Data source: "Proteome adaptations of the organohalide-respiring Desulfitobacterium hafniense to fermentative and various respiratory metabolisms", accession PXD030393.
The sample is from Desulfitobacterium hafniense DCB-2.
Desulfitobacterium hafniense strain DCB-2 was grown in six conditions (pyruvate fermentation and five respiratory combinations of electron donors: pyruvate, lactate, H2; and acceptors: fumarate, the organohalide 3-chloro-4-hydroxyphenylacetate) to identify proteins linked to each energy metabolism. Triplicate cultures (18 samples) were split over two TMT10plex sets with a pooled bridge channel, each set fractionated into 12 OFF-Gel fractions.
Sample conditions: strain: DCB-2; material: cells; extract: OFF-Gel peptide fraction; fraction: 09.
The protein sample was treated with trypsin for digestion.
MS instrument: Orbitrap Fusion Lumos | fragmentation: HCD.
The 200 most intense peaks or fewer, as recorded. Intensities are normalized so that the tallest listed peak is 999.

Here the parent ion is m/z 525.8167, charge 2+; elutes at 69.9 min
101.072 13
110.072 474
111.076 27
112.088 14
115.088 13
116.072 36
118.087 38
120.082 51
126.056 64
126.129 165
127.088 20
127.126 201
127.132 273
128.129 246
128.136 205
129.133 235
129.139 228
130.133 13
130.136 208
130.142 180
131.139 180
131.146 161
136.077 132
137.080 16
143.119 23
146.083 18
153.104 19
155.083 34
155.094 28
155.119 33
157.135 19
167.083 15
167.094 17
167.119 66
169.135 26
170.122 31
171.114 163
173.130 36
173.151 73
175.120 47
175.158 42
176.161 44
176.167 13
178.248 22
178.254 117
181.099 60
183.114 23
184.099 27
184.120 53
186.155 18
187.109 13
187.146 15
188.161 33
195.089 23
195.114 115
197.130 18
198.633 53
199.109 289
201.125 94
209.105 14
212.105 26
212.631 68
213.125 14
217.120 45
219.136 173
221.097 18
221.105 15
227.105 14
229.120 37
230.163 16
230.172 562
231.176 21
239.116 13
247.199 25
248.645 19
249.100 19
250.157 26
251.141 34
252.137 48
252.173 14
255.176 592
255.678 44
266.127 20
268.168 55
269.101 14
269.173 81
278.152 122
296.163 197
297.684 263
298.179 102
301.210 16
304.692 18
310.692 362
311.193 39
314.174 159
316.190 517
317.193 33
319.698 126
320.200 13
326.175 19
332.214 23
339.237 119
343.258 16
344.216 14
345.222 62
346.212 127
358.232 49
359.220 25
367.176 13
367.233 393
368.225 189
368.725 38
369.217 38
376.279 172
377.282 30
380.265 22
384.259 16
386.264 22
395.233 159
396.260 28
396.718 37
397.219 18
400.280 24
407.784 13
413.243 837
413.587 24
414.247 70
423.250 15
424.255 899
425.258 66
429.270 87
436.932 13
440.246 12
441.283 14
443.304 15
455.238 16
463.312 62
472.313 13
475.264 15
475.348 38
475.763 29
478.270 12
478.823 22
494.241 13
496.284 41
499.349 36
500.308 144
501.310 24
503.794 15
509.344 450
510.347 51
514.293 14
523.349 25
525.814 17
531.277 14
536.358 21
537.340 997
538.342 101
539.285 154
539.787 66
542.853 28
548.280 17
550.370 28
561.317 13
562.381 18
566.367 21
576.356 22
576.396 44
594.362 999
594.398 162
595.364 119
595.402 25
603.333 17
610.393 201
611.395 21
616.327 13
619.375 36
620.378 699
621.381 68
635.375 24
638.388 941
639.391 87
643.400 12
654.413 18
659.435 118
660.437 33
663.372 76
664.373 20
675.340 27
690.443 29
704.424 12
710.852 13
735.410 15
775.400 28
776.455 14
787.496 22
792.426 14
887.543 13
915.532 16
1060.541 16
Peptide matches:
#1 (tmt)-HGITPPTV: very high
Elemental formula: C45[13C]4H80N11[15N]O13; Precursor mass error: +11.0 ppm; Explained intensity: 65%; Bond coverage: 7 of 7; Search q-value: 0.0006; Species: Desulfitobacterium hafniense; Observed mass: 1049.619 Da; Cleavage: one end was not made by the enzyme
Assigned peaks: 537.34: b3, 638.39: b4, 424.26: b2, 413.24: y4, 620.38: b4-H2O, 230.17: whole tag, 316.19: y3, 110.07: imm H, 509.34: a3, 367.23: b1, 310.69: b4-H2O++, 199.11: TP internal, 127.13: reporter ion, 128.13: reporter ion, 129.13: reporter ion, 129.14: reporter ion, 130.14: reporter ion, 128.14: reporter ion, 127.13: reporter ion, 610.39: a4, 296.16: TPP internal, 368.23: b5++, 131.14: reporter ion, 130.14: reporter ion, 219.14: y2, 126.13: reporter ion, 171.11: GI internal, 131.15: reporter ion, 395.23: y4-H2O, 319.70: b4++, 278.15: TPP-H2O internal, 339.24: a1, 195.11: PP internal, 298.18: y3-H2O, 538.34: b3 M+1, 201.13: y2-H2O, 639.39: b4 M+1, 414.25: y4 M+1, 621.38: b4-H2O M+1, 167.12: PP-CO internal, 425.26: b2 M+1, 181.10: TP-H2O internal, 510.35: a3 M+1, 496.28: y5-H2O, 311.19: b4-H2O++ M+1, 368.73: b5++ M+1, 118.09: y1, 369.22: GITP internal, 317.19: y3 M+1, 396.26: a2, 111.08: imm H M+1, 359.22: b5-H2O++, 143.12: GI-CO internal, 231.18: whole tag M+1, 611.40: a4 M+1, 525.81: prec++, 915.53: b7-H2O, 514.29: y5, 130.13: reporter ion, 320.20: b4++ M+1